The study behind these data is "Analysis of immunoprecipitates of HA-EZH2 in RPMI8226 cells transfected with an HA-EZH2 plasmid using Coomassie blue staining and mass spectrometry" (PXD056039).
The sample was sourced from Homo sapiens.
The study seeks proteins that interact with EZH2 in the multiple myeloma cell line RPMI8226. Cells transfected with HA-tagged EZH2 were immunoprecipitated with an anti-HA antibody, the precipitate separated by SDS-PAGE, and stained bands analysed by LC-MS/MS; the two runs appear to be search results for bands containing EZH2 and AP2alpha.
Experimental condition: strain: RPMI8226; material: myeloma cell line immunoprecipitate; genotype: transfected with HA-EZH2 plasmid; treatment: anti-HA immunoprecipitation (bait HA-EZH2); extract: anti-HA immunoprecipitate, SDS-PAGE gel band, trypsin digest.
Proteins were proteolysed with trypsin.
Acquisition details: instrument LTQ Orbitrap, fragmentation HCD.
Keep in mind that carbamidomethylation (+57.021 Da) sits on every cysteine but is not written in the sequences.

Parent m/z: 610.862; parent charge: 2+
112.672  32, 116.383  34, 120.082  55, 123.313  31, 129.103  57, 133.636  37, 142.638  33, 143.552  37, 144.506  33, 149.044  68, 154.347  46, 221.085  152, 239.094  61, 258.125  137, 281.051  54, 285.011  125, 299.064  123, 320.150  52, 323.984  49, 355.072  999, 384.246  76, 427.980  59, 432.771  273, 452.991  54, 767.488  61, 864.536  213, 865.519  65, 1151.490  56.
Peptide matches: {"AWVPPLTPALR": 0.90}
Modified residues: none; Backbone bonds with an ion: 3 of 10; Protein match: Proline and serine-rich protein 3 (PROSER3, Q2NL68); Protein's organism: Homo sapiens; Residues the ladder does not order: A1-W2, P5-R11
Peaks accounted for: 767.488 = y7+, 384.246 = y7++, 864.536 = y8+, 432.771 = y8++, 258.125 = b2+